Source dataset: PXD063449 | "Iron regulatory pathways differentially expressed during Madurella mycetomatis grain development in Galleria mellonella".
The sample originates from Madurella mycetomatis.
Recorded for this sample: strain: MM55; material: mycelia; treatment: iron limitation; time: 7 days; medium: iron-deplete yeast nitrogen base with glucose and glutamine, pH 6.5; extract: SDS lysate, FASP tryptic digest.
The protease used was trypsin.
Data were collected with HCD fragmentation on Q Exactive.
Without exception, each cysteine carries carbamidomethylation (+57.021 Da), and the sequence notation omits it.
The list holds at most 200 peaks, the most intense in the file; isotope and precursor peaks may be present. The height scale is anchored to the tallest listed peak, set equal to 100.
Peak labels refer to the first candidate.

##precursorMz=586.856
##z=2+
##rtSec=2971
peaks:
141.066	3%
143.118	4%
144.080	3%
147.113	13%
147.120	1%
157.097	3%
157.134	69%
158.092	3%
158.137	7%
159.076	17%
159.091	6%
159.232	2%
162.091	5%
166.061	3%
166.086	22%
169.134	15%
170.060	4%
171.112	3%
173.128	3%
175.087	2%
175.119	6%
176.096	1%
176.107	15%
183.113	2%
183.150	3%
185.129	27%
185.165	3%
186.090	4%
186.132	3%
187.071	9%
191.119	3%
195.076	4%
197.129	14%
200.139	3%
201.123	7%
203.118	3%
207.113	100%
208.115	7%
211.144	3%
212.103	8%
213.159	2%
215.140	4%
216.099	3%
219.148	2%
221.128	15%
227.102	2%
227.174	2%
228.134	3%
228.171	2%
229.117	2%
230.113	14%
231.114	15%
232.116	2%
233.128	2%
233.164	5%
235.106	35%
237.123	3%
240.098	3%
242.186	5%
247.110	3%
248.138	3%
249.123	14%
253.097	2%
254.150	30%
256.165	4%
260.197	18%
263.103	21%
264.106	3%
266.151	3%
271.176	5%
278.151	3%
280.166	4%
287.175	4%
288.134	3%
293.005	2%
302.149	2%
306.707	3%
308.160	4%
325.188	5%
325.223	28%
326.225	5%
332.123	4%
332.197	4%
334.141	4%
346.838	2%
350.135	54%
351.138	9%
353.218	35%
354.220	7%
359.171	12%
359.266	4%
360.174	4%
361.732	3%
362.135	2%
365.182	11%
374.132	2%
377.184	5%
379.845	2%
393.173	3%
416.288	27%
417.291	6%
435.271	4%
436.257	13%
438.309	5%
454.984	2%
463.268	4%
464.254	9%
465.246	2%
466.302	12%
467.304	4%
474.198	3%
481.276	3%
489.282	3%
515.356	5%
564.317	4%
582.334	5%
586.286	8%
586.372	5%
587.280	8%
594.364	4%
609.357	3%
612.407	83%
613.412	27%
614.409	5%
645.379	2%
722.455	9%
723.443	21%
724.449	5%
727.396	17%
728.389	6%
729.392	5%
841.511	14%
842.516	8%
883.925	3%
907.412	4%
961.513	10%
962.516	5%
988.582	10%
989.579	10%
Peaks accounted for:
612.407  y6+
157.134  a2+
353.218  internal PVGV
254.150  internal PVG
416.288  y4+
185.129  b2+
613.412  y6+ iso1
723.443  y7-NH3+
260.197  y2+
841.511  y8+
147.113  y1+
466.302  internal PVGVL
359.171  internal FTQ-H2O
988.582  y9+
989.579  y9+ iso1
842.516  y8+ iso1
354.220  internal PVGV iso1
158.137  a2+ iso1
417.291  y4+ iso1
242.186  y2-H2O+
515.356  y5+
724.449  y7-NH3+ iso1
325.188  internal QPV
377.184  internal FTQ
467.304  internal PVGVL iso1
332.197  b3+
256.165  internal VGV
359.266  y3+
360.174  internal FTQ-H2O iso1
186.132  b2+ iso1
306.707  y6++
Sequence: AIFTQPVGVLK
Probability correct: 0.99
Chemical formula: C56H93N13O14 | Explained intensity: 39% | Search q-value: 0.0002 | From protein: Sulfide:quinone oxidoreductase, mitochondrial (MMYC01_203765, A0A175W8U5) | Protein's organism: Madurella mycetomatis | Order not shown by the fragments: A1-I2, T4-Q5